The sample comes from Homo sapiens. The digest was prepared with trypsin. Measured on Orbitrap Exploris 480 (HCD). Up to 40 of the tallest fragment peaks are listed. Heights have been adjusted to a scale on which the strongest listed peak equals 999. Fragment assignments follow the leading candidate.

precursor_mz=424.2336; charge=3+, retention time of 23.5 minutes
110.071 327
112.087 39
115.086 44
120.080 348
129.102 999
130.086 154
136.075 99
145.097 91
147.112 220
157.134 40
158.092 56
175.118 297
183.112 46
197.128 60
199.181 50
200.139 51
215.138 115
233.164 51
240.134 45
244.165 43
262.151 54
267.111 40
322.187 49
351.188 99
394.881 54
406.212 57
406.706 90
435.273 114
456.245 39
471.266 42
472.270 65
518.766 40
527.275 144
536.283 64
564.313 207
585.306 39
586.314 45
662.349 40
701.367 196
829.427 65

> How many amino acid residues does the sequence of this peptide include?
Its length is 10 residues.

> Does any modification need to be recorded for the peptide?
No, none.

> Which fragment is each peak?
- 175.118: y1
- 322.187: y2
- 435.273: y3
- 564.313: y4
- 701.367: y5
- 351.188: y5++
- 829.427: y6
- 536.283: y8++
- 200.139: b2
- 158.092: y1-NH3
- 406.212: y6-H2O++
- 406.706: y6-NH3++
- 527.275: y8-H2O++
- 183.112: b2-NH3
- 110.071: immonium H
- 112.087: immonium R-NH3
- 120.080: immonium F

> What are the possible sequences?
#1 AKELQHELFR (confidence 98%)